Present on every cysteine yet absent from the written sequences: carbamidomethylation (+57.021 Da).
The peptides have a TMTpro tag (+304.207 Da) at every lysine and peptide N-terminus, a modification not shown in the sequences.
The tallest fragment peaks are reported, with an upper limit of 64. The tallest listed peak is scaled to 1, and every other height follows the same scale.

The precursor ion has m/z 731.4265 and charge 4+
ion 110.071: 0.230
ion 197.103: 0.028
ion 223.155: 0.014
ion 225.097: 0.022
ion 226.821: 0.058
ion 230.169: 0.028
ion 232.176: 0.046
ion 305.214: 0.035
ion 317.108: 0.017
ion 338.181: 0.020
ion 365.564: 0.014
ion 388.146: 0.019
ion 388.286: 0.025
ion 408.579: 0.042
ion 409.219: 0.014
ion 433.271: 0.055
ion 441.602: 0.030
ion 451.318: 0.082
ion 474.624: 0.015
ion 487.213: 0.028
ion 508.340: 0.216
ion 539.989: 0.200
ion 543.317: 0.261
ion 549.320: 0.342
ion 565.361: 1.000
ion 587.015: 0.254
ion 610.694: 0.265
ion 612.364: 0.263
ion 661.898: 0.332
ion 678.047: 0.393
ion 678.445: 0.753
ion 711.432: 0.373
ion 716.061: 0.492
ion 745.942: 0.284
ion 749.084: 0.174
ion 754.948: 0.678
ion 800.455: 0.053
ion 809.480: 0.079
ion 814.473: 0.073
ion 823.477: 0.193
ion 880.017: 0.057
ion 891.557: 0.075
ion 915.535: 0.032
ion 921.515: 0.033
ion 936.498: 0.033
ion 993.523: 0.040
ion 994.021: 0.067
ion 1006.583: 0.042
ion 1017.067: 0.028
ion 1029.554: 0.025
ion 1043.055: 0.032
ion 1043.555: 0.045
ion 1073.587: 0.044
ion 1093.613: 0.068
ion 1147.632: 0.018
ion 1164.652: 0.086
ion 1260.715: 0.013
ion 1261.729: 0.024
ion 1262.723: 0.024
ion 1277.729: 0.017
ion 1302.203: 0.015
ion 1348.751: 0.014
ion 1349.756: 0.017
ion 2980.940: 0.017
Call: QATKGEVVSHIASDNVLGGK
Chance of being right: 0.99
Precursor mass error: +0.4 ppm
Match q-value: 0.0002
Observed mass: 2921.677 Da
Order not fixed by the main ion series: A2-E6
What each peak is: H immonium 110.071; internal SH-CO 197.103; internal SH 225.097; cleaved tag 305.214; internal SDN 317.108; internal SHI 338.181; internal ASDN 388.146; internal SHIA 409.219; b1 433.271; y1 451.318; y2 508.340; b10+++ 549.320; y3 565.361; b11+++ 587.015; b12+++ 610.694; b6++ 612.364; b7++ 661.898; b14+++ 678.047; y4 678.445; b8++ 711.432; b15+++ 716.061; b9-H2O++ 745.942; b16+++ 749.084; b9++ 754.948; b10-H2O++ 814.473; b10++ 823.477; b11++ 880.017; y6 891.557; b12++ 915.535; y7 1006.583; b15++ 1073.587; y8 1093.613; y9-NH3 1147.632; y9 1164.652; y10-NH3 1260.715; y10 1277.729

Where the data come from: Protein digestion was performed with trypsin. Spectra were acquired on Orbitrap Fusion Lumos.